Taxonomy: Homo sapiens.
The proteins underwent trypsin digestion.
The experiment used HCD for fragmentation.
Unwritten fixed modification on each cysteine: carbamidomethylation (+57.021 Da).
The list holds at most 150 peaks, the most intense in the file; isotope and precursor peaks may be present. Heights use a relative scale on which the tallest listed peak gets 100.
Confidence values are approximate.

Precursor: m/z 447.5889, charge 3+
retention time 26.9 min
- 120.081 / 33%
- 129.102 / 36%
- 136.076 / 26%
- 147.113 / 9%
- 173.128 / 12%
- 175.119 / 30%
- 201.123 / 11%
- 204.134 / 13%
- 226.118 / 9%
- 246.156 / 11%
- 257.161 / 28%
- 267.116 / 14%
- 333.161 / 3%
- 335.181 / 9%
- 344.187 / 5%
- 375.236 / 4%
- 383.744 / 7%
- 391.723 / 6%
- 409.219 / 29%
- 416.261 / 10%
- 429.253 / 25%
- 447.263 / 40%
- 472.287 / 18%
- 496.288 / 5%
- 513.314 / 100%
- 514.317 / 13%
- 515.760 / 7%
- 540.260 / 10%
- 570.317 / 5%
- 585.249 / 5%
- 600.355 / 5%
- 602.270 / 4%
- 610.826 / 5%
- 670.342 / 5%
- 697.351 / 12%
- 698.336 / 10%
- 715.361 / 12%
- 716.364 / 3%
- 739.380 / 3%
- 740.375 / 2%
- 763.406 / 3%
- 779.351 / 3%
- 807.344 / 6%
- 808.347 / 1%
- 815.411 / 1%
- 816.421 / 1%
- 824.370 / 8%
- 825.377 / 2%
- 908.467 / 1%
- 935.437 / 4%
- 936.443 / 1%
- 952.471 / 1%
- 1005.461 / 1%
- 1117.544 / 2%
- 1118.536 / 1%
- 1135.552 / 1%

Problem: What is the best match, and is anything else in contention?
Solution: QSKEELIPQLR, 0.99

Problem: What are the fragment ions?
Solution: y1+ = 175.119; y4++ = 257.161; y3+ = 416.261; y4-NH3+ = 496.288; y4+ = 513.314; y4+ isotope = 514.317; b5-NH3+ = 585.249; b6-H2O+ = 697.351; b6-NH3+ = 698.336; b6+ = 715.361; b6+ isotope = 716.364; b8-NH3+ = 908.467

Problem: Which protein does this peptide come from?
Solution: Ubiquitin carboxyl-terminal hydrolase 47 (USP47, Q96K76), residues 1154 to 1164.

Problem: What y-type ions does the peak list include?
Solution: y1, y3 and y4.

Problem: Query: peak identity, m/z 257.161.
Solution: Ion y4++ is the peak at m/z 257.161: the last 4 residues (PQLR), charge 2+.

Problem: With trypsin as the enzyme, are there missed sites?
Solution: 1 (after K3).